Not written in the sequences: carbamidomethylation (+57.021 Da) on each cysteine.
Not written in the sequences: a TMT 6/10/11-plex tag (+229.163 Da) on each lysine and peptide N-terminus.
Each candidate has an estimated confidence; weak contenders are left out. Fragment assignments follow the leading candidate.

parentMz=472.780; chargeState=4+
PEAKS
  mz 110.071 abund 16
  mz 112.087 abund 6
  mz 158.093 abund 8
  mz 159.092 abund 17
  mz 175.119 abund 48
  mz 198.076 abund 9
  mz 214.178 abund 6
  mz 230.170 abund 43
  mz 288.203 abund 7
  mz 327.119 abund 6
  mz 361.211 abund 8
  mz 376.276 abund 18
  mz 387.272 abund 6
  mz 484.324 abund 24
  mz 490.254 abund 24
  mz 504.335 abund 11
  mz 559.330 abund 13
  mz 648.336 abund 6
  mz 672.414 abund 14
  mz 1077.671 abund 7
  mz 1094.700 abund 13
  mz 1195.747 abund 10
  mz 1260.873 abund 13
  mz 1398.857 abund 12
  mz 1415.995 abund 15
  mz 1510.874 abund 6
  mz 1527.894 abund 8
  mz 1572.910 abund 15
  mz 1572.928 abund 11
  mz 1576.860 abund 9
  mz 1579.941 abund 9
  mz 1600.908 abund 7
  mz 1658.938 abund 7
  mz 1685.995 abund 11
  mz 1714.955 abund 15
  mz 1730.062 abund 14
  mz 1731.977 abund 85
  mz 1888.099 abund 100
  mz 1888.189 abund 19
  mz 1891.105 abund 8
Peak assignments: y(1) = 175.119, y(2) = 288.203, y(3) = 387.272, y(4) = 484.324, y(9) = 1398.857, y(10) = 1527.894, b(1) = 361.211, b(2) = 490.254, b(9) = 1600.908, y(1)-NH3 = 158.093, y(7)-NH3 = 1094.700, y(8)-NH3 = 1195.747, y(10)-NH3 = 1510.874, a(3) = 648.336, a(9) = 1572.910, parent = 1888.099, immonium R-NH3 = 112.087, immonium W = 159.092, tag ion = 230.170
ID: MEWTNKRPVIR [99%]
PTMs: only the fixed ones
Share of listed intensity explained: 54%
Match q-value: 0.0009
Source protein: Dolichyl-diphosphooligosaccharide--protein glycosyltransferase subunit MAGT1 (MAGT1, Q9H0U3)
Location: 45-55
Protein's organism: Homo sapiens
Cleavage: one end was not made by the enzyme
Residues the ladder does not order: W3-R7

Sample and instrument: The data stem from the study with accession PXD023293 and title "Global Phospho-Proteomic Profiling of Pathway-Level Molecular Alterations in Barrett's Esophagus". The sample was taken from Homo sapiens. Conditions of this sample: material: esophageal biopsy; multiplexed: Barrett's esophagus, paired adjacent normal and non-Barrett's control biopsies. The proteins underwent trypsin digestion. Instrument | Q Exactive HF-X. Fragment m/z values are singly charged equivalents where a charge could be assigned, and as recorded otherwise.